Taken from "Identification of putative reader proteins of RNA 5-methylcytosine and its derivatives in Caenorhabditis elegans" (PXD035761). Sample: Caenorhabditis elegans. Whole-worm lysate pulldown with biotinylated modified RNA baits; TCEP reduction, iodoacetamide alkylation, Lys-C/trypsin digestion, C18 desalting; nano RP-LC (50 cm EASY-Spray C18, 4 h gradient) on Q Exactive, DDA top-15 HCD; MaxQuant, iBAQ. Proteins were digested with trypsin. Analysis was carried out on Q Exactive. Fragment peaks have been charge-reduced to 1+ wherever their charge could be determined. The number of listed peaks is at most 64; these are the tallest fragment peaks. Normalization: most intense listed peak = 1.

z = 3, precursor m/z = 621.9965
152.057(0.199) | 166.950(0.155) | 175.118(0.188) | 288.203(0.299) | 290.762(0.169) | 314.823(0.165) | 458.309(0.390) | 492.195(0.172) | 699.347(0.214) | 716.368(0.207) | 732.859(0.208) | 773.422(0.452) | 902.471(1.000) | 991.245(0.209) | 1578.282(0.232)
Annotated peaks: 175.118 = y1 +R, 288.203 = y2 +L, 458.309 = y4 +GL, 773.422 = y6 +WE, 902.471 = y7 +E, 716.368 = b7, 699.347 = b7-NH3
ID: NPPPPVNFVEWEGLLR, probability 0.90
Mass error: -0.1 ppm | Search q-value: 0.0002 | From protein: Probable dimethyladenosine transferase (E02H1.1, Q09522) | Species: Caenorhabditis elegans | Neutral mass: 1862.968 Da | Order not shown by the fragments: N1-N7, F8-V9, W11-E12, G13-L14